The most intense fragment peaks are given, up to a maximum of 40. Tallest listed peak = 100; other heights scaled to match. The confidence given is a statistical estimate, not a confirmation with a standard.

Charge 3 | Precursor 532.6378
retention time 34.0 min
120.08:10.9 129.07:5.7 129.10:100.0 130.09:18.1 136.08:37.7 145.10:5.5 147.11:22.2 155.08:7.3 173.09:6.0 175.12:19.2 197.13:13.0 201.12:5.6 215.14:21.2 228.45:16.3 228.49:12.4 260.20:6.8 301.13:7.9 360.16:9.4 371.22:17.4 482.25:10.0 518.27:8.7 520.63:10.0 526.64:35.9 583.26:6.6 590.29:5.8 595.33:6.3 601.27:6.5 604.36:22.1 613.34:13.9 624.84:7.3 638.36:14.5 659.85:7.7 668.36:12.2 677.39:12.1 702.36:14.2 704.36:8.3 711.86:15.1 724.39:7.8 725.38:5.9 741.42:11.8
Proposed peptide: EIKEELLHSEKLK (0.99)
Mods: none; Monoisotopic mass: 1594.8930 Da; Error: -0.9 ppm; Bonds covered: 6 of 12; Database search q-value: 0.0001; Protein match: Probable ATP-dependent RNA helicase DDX56 (DDX56, Q9NY93); Protein positions: 449-461; Species: Homo sapiens; Residues whose order the peaks leave open: E1-I2, E4-L7, S9-K11
Fragment ions: 147.11: y1, 260.20: y2, 604.36: y5, 741.42: y6, 371.22: y6²⁺, 613.34: y10²⁺, 677.39: y11²⁺, 129.10: y1-H2O, 130.09: y1-NH3, 724.39: b6-H2O, 725.38: b6-NH3, 659.85: b11-H2O²⁺, 215.14: a2, 526.64: p-H2O³⁺

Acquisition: Species: Homo sapiens. Conditions of this sample: strain: HEK-293T; material: nuclear extract; extract: mNeonGreen-Trap immunoprecipitation. Proteolysis was carried out with trypsin. MS2 spectra: HCD, acquired on Orbitrap Exploris 480.